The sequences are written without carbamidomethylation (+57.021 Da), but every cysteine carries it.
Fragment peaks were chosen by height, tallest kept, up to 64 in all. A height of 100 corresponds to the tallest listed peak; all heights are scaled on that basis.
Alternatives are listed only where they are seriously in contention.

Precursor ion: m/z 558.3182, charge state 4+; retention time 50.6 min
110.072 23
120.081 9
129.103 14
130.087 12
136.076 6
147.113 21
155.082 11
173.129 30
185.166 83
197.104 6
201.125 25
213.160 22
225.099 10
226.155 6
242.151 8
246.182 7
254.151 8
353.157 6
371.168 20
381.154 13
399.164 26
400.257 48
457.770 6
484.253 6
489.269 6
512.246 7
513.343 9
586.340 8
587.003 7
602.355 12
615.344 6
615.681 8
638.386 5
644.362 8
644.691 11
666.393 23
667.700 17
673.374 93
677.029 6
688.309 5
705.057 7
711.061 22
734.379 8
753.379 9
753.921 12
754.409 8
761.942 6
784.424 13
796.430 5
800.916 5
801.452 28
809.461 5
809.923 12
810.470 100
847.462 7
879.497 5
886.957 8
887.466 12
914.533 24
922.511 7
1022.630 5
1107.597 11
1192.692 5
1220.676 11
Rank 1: VLSSSHPWGPRTLGLELPGVK [firm]
PTMs: none; Theoretical neutral mass: 2229.2270 Da; Error: +7.5 ppm; Organism: Homo sapiens; Order taken from the database: W8-E16, P18-G19
Peak annotations: 147.113 y1 +K, 246.182 y2 +V, 400.257 y4 +PG, 513.343 y5 +L, 761.942 y14++, 810.470 y15++ +P, 586.340 y16+++ +H, 922.511 y17++ +S, 615.344 y17+++, 644.362 y18+++ +S, 673.374 y19+++ +S, 711.061 y20+++ +L, 213.160 b2 +VL, 129.103 y1-H2O, 130.087 y1-NH3, 801.452 y15-H2O++, 185.166 a2, 155.082 int. GP, 173.129 int. LS-CO, 197.104 int. SH-CO, 201.125 int. LS, 225.099 int. SH, 254.151 int. PGV, 399.164 int. SSSH, 110.072 imm. H, 615.681 y17+++ iso1, 644.691 y18+++ iso1

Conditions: Taxonomy: Homo sapiens. Proteins were digested with trypsin. Fragmentation was carried out by HCD.